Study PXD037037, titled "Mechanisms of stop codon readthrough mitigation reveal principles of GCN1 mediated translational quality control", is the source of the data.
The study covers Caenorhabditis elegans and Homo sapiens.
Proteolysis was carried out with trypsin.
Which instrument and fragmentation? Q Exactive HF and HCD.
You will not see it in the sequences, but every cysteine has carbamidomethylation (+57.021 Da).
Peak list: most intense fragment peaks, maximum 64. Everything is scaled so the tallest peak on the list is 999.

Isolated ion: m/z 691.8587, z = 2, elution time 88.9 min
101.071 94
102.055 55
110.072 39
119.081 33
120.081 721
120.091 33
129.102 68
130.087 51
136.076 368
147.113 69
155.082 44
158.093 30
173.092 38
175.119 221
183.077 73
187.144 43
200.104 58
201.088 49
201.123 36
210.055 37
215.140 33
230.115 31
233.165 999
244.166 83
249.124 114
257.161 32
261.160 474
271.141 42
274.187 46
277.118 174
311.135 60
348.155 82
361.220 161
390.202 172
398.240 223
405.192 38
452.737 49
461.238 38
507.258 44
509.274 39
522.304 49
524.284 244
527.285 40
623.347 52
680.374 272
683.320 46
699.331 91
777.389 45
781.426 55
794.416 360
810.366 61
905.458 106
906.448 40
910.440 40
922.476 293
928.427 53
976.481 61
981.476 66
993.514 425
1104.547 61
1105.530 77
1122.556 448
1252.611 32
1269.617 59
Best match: LFEAQNGVYSVR
Probability: 99%
Molecular formula: C62H95N17O19 | Matched intensity: 80% | Bond coverage: 11 of 11 | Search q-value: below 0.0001 | Taxon: Caenorhabditis elegans | Measured neutral mass: 1381.703 Da
Ions assigned:
immonium Q 101.071
immonium E 102.055
immonium F 120.081
immonium Y 136.076
y1-NH3 158.093
internal EA-CO 173.092
y1 175.119
internal EA-H2O 183.077
internal AQ 200.104
internal EA 201.088
a2 233.165
internal FE-CO 249.124
y2-NH3 257.161
b2 261.160
internal NGV 271.141
y2 274.187
internal FE 277.118
internal FEA 348.155
y3 361.220
b3 390.202
y8-H2O 2+ 452.737
b4 461.238
y4-NH3 507.258
y4 524.284
y5 623.347
y6 680.374
y7-NH3 777.389
y7 794.416
y8 922.476
y9-NH3 976.481
y9 993.514
y10-H2O 1104.547
y10-NH3 1105.530
y10 1122.556
y11 1269.617